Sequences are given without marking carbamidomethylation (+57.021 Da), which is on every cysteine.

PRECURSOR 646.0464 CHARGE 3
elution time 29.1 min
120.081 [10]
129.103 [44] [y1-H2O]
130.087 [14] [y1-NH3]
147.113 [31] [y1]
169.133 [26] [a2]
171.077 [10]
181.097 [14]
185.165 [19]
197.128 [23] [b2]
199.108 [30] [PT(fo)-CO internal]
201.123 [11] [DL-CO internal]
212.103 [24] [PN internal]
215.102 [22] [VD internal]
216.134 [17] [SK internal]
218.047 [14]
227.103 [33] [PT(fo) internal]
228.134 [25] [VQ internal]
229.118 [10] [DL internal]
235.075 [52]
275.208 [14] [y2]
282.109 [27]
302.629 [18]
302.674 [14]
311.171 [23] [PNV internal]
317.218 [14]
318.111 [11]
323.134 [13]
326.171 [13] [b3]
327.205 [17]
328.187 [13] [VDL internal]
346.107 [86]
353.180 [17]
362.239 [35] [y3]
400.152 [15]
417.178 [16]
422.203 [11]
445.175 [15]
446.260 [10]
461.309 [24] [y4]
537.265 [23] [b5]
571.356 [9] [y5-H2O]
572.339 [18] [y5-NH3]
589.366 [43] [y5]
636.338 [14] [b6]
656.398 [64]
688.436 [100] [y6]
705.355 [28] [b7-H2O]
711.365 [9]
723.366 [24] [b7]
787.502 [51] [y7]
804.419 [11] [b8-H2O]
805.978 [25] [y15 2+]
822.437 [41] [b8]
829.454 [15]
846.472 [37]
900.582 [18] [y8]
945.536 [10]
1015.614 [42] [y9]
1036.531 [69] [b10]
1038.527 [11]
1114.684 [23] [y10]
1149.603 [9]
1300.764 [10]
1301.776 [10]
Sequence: VPT(fo)PNVSVVDLVVQVSKK (prob. 65%); else (fo)-VPTPNVSVVDLVVQVSKK (prob. 20%)
Observed mass: 1935.117 Da

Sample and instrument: Sample species: Brachypodium distachyon. Conditions of this sample: material: leaf; health: healthy; extract: co-immunoprecipitation eluate, in-gel trypsin digest. Enzyme: trypsin. For these measurements the instrument was Q Exactive HF and fragmentation was done by HCD.